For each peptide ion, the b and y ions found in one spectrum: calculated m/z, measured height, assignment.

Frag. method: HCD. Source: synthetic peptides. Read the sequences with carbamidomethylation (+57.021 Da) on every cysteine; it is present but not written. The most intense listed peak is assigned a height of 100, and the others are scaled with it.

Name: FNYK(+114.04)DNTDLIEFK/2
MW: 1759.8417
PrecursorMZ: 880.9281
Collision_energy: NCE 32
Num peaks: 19
147.113 35 y1
262.119 81 b2
294.181 77 y2
423.224 52 y3
425.182 10 b3
536.308 30 y4
649.392 22 y5
667.320 8 b4
668.841 18 y10(2+)
669.820 4 b10(2+)
750.372 19 y11(2+)
764.419 15 y6
865.467 14 y7
979.509 28 y8
1094.536 100 y9
1112.464 5 b8
1225.548 6 b9
1336.674 29 y10
1499.738 9 y11

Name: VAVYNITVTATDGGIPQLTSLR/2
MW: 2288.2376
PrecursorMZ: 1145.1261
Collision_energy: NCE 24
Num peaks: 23
270.181 6 b3
288.203 4 y2
375.235 7 y3
476.283 6 y4
547.287 6 b5
660.372 16 b6
761.419 10 b7
814.478 100 y7
860.488 12 b8
927.562 3 y8
961.535 6 b9
984.584 5 y9
1041.605 19 y10
1133.620 4 b11
1156.632 14 y11
1257.680 33 y12
1328.717 28 y13
1362.690 8 b14
1429.765 65 y14
1475.774 12 b15
1528.833 15 y15
1629.881 42 y16
1742.965 8 y17

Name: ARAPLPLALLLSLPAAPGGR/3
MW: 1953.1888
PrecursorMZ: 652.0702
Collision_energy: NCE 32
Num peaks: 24
175.119 4 y1
303.690 2 b6(2+)
313.174 9 y7(2+)
360.232 6 b7(2+)
386.215 8 y4
395.750 27 b8(2+)
452.292 31 b9(2+)
457.252 4 y5
508.834 11 b10(2+)
509.319 7 b5
528.289 5 y6
565.376 2 b11(2+)
608.892 2 b12(2+)
625.342 100 y7
719.456 4 b7
738.426 8 y8
790.493 22 b8
825.458 20 y9
903.577 29 b9
938.542 10 y10
1016.661 10 b10
1051.626 2 y11
1216.778 2 b12
1329.862 3 b13

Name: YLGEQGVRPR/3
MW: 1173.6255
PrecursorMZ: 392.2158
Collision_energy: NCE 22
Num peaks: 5
277.155 5 b2
356.714 3 y6(2+)
421.236 1 y7(2+)
449.746 100 y8(2+)
506.288 26 y9(2+)

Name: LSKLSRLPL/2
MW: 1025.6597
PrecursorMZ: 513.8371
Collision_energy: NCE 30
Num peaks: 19
132.102 11 y1
201.123 14 b2
229.155 45 y2
329.218 12 b3
342.239 2 y3
343.221 4 b6(2+)
399.763 5 b7(2+)
413.779 84 y7(2+)
442.302 17 b4
448.290 31 b8(2+)
457.295 89 y8(2+)
498.340 5 y4
585.372 70 y5
685.436 12 b6
698.456 100 y6
798.520 22 b7
826.551 24 y7
895.572 2 b8
913.583 17 y8

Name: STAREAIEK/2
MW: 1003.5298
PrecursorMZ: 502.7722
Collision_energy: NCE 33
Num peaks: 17
147.113 58 y1
189.087 7 b2
260.124 1 b3
276.155 28 y2
308.656 6 b6(2+)
389.239 6 y3
408.732 2 y7(2+)
416.225 6 b4
459.256 4 y8(2+)
460.277 4 y4
545.268 10 b5
589.319 5 y5
616.305 59 b6
729.389 100 b7
745.420 2 y6
816.457 10 y7
858.432 88 b8